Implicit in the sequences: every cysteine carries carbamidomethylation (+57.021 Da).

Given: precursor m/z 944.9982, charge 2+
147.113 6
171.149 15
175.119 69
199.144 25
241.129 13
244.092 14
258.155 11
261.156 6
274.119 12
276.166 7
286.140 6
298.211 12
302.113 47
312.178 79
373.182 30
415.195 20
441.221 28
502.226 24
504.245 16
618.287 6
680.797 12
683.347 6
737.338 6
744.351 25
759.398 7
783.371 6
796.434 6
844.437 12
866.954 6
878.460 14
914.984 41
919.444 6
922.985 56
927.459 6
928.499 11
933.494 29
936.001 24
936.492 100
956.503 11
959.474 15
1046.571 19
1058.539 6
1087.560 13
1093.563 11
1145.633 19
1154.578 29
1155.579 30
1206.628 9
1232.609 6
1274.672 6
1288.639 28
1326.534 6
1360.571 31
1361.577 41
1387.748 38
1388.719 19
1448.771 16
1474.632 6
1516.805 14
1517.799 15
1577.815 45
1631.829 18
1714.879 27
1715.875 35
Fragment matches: 175.119 y(1) +R | 312.178 y(2) +H | 441.221 y(3) +E | 683.347 y(5) +IE | 796.434 y(6) +L | 933.494 y(7) +H | 1046.571 y(8) +I | 1145.633 y(9) +V | 1274.672 y(10) +E | 1387.748 y(11) +L | 1516.805 y(12) +E | 1631.829 y(13) +D | 258.155 b(2) +TR | 373.182 b(3) +D | 502.226 b(4) +E | 744.351 b(6) +LE | 956.503 b(8) +VI | 1093.563 b(9) +H | 1206.628 b(10) +L | 1448.771 b(12) +IE | 1577.815 b(13) +E | 1714.879 b(14) +H | 241.129 b(2)-NH3 | 936.001 parent-H2O++ | 936.492 parent-NH3++ | 1517.799 y(12) isotope | 1715.875 b(14) isotope
Suggested sequence: TRDELEVIHLIEEHR
ID confidence: very high, 99%
PTMs: none; Elemental formula: C81H133N25O27; Precursor mass error: +0.8 ppm; Cleavages seen: 12 of 14; Source protein: RNA-binding protein RO60 (RO60, P10155); Location: 238-252; Species: Homo sapiens

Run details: The biological source of the sample is Homo sapiens. Experimental condition: run type: fraction series; strain: Hep3B; material: cells; health: hepatocellular carcinoma; method: Q Exactive, data-dependent LC-MS/MS; fraction: fraction 24. Peptide fragmentation: HCD.